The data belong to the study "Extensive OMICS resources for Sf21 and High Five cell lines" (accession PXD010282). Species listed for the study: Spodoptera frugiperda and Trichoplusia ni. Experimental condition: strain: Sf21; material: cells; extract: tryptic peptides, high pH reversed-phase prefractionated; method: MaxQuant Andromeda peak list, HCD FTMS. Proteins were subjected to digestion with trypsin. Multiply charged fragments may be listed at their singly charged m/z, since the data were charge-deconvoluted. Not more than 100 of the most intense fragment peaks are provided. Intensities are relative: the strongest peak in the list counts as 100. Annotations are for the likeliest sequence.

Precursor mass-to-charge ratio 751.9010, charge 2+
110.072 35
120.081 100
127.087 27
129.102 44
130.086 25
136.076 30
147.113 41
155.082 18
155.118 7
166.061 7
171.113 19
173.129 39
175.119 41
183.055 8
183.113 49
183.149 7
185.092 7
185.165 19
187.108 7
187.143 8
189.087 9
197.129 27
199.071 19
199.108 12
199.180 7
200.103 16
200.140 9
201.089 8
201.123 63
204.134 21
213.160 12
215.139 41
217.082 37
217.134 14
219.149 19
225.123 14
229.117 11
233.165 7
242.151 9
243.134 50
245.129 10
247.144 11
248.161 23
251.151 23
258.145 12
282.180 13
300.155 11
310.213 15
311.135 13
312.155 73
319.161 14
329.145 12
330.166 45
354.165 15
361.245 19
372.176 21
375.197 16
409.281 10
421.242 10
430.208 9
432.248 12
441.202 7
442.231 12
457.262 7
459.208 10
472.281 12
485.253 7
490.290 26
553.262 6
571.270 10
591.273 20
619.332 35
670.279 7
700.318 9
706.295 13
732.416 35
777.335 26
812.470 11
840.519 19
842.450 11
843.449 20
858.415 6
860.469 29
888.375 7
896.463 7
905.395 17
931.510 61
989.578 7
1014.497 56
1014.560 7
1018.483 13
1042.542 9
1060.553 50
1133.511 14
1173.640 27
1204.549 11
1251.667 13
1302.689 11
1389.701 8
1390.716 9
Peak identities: y_1 at 147.113; y_2 at 248.161; y_3 at 361.245; y_4 at 490.290; y_5 at 619.332; y_6 at 732.416; y_7 at 860.469; y_8 at 931.510; y_9 at 1060.553; y_10 at 1173.640; y_11 at 1302.689; y_12 at 1389.701; b_2 at 201.123; b_3 at 330.166; y_1-H2O at 129.102; y_1-NH3 at 130.086; y_4-H2O at 472.281; y_7-NH3 at 843.449; y_9-H2O at 1042.542; b_2-H2O at 183.113; b_3-H2O at 312.155; a_2 at 173.129; int EAQ-H2O at 311.135; int EAQ at 329.145; int ELE-H2O at 354.165; int ELE at 372.176; int LEAQ at 442.231; int SELE at 459.208; y_12 13C at 1390.716
Candidate: ISELEAQIEELTK
P(correct): 99%
Other possibilities: n/a
Modifications: none; Intensity explained: 42%; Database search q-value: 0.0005; Residues the ladder does not order: none